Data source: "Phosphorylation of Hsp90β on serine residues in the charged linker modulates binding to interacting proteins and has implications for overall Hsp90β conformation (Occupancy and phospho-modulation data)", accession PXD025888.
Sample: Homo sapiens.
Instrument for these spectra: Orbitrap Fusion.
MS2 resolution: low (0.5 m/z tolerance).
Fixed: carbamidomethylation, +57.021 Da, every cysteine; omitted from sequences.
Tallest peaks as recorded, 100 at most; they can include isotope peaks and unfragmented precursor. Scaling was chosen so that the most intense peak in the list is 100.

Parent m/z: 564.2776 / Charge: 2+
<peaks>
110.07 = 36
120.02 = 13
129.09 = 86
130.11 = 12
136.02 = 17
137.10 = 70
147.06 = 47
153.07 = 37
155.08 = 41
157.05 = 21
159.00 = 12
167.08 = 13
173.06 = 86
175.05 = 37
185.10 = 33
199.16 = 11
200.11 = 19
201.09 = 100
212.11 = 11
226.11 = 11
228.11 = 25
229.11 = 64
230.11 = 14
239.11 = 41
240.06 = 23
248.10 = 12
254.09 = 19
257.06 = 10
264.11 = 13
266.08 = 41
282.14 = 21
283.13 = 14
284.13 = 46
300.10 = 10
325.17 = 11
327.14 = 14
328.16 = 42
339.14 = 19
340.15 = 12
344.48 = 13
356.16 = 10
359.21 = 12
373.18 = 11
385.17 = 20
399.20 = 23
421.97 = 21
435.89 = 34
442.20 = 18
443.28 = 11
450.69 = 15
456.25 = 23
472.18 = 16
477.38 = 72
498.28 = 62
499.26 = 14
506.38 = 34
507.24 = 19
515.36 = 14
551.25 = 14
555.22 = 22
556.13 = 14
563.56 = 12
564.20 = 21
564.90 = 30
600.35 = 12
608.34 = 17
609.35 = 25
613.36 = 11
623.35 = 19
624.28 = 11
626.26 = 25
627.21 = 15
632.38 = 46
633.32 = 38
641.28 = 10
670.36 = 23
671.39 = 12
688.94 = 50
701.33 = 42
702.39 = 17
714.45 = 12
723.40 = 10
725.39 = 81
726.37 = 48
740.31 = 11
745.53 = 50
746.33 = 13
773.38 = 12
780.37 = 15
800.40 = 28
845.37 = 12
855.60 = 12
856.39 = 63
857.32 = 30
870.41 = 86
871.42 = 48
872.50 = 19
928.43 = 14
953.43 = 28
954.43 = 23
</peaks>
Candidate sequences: {"SSPMVQVDEK(+8)": 0.99}
Modifications: a heavy SILAC label on K10
Monoisotopic mass: 1126.5420 Da
Precursor error: -1.2 ppm
Matched intensity: 29%
Protein match: La-related protein 4 (LARP4, Q71RC2)
Position in protein: 179-188
Protein's organism: Homo sapiens
Marked peaks: [(725.39, "y(6)"), (477.38, "y(8)++"), (137.10, "y(1)-H2O"), (856.39, "y(7)"), (498.28, "y(4)"), (726.37, "y(6) iso1"), (147.06, "a(2)"), (284.13, "y(2)"), (155.08, "y(1)"), (175.05, "b(2)"), (857.32, "y(7) iso1"), (953.43, "y(8)"), (626.26, "y(5)"), (399.20, "y(3)"), (555.22, "prec-H2O++"), (157.05, "b(2)-H2O"), (385.17, "b(4)-H2O"), (254.09, "b(3)-H2O"), (608.34, "y(5)-H2O"), (499.26, "y(4) iso1")]